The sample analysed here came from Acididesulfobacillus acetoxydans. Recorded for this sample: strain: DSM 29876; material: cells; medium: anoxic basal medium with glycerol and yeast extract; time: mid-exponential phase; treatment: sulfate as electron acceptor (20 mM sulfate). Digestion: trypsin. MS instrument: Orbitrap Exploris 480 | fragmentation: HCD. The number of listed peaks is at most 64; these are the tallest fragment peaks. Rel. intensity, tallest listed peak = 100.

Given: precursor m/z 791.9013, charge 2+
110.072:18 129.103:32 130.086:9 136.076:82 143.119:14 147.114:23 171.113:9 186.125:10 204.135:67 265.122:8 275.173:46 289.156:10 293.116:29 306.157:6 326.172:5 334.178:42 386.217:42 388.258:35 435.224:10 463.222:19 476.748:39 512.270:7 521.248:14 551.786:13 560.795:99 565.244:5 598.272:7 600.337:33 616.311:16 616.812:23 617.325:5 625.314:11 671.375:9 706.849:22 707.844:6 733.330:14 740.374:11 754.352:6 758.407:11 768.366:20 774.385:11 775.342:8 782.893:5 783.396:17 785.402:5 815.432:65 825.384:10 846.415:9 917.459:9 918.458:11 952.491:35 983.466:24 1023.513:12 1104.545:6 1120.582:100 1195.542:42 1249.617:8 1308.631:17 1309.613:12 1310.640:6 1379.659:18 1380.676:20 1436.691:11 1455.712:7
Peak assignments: y1 +K 147.114; y2 +G 204.135; y3 +A 275.173; y4 +I 388.258; y6 +PD 600.337; y7 +A 671.375; y8 +S 758.407; y9 +G 815.432; y10 +H 952.491; y10++ 476.748; y11 +A 1023.513; y11++ 512.270; y12 +P 1120.582; y12++ 560.795; y13 +E 1249.617; y13++ 625.314; y14++ +Y 706.849; b2 +GL 171.113; b3 +Y 334.178; b4 +E 463.222; b7 +PAH 768.366; b8 +G 825.384; b10 +SA 983.466; b12 +PD 1195.542; b12++ 598.272; b13 +I 1308.631; b14 +A 1379.659; b15 +G 1436.691; y1-H2O 129.103; y1-NH3 130.086; y2-H2O 186.125; y12-H2O++ 551.786; y13-H2O++ 616.311; a2 143.119; a4 435.224; a7 740.374; precursor-H2O++ 782.893; precursor-NH3++ 783.396; int YE-CO 265.122; int YE 293.116; int PAH 306.157; int PDI 326.172; int PAHGSA 521.248; imm. H 110.072; imm. Y 136.076; y13-H2O++ isotope 616.812
Shortlist: {"GLYEPAHGSAPDIAGK": "99%"}
Mods: none
Formula: C70H107N19O23
Theoretical neutral mass: 1581.7787 Da
Explained intensity: 86%
Cleavages seen: 13 of 15
Species: Acididesulfobacillus acetoxydans
Precursor neutral mass: 1581.788 Da
Order taken from the database: G1-L2, P11-D12